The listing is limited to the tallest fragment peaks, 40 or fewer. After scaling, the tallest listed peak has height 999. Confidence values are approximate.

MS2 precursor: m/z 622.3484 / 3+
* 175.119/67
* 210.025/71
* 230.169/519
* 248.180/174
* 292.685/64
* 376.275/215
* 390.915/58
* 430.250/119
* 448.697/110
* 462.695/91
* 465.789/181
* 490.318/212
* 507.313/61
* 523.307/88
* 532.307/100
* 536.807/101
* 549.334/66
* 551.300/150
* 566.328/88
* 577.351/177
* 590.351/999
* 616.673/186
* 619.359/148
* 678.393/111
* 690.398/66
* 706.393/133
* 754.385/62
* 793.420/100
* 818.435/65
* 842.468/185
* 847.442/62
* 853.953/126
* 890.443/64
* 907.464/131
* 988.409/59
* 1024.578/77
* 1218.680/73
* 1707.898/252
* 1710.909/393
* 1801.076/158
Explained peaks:
y1 +K[+229.1629]	376.275
y2 +N	490.318
y3 +E	619.359
y4 +S	706.393
y5 +S	793.420
y6 +N	907.464
b2 +[+229.1629]-YR	549.334
b5++ +PVN	430.250
b7++ +VN	536.807
y6-NH3	890.443
b2-NH3	532.307
b5-NH3	842.468
prec-NH3+++	616.673
intact tag	230.169
Best candidate: [+229.1629]-YRPVNVNSSENK[+229.1629]
How sure: 99%
Modifications: a TMT 6/10/11-plex tag on the N-terminus and a TMT 6/10/11-plex tag on K12
Explained intensity: 37%
Bond coverage: 8 of 11
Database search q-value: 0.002
From protein: Pleckstrin homology domain containing A5 (PLEKHA5, A0A8C0Z3B5)
Protein positions: 373-384
Species: Canis lupus
Specificity: one end was not made by the enzyme

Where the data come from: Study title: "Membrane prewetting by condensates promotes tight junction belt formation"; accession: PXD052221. The sample was prepared from Canis lupus familiaris. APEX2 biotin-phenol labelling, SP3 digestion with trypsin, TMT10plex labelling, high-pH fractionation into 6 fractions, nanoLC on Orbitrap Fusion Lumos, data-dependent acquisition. Sample conditions: strain: MDCK-II. Enzymatic digestion was performed using trypsin. Tandem mass spectra were obtained on Orbitrap Fusion Lumos.